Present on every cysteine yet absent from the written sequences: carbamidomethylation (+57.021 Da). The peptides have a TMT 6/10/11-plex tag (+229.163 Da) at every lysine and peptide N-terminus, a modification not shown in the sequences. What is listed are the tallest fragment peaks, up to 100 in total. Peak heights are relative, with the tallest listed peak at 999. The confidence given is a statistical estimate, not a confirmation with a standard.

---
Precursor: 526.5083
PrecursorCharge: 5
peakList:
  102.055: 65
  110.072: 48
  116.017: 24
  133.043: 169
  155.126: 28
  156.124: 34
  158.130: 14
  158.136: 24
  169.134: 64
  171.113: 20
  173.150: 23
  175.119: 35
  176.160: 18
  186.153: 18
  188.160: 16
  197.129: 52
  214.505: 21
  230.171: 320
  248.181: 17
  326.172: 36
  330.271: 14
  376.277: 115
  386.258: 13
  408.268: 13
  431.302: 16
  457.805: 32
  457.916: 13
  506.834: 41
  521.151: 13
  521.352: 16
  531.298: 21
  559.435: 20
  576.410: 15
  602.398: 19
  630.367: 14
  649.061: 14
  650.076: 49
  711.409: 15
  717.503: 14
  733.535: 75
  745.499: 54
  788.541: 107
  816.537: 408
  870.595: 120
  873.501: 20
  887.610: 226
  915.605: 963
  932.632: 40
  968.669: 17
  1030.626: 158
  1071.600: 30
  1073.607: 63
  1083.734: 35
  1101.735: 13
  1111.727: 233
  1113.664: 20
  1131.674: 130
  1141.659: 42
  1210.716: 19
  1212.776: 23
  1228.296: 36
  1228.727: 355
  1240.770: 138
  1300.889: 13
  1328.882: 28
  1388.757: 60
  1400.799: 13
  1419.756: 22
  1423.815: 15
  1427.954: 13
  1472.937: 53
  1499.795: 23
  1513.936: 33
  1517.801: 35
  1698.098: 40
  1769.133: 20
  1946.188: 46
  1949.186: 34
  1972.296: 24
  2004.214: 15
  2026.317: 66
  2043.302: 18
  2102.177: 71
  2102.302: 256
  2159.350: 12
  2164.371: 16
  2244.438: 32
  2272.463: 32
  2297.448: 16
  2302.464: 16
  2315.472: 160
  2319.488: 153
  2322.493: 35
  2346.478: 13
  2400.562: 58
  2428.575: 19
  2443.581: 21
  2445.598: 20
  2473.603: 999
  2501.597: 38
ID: KGTAVPVECPTCHKK - 0.99
Elemental formula: C104[13C]16H202N26[15N]4O30S2 | Matched intensity: 56% | Cleavages seen: 12 of 14 | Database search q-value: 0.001 | Taxon: Homo sapiens
Annotation:
  915.605 b5
  816.537 b4
  1228.727 y6
  230.171 cleaved tag
  1111.727 b7
  887.610 a5
  133.043 Imm-C(cam)
  1030.626 y4
  1240.770 b8
  1131.674 y5
  870.595 y3
  376.277 y1
  788.541 a4
  733.535 y2
  102.055 Imm-E
  169.134 VP-CO internal
  1388.757 y7
  745.499 b3
  197.129 VP internal
  110.072 Imm-H
  506.834 b6++
  326.172 PVE internal
  1083.734 a7
  1517.801 y8
  1499.795 y8-H2O
  1212.776 a8
  171.113 AV internal
  1113.664 y5-H2O
  559.435 a1
  1210.716 y6-H2O
  717.503 a3
  1400.799 b9

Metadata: The sample comes from Homo sapiens. Conditions of this sample: strain: iPSC line with NKX2-1 GFP and SFTPC tdTomato reporters; material: iPSC-derived alveolar epithelial type 2 cells; genotype: doxycycline-inducible KRAS G12D in AAVS1; extract: whole proteome; tmt mix: doxycycline vs vehicle. Enzyme used for proteolysis: trypsin. Source instrument: Q Exactive HF-X. Multiply charged fragments may be listed at their singly charged m/z, since the data were charge-deconvoluted.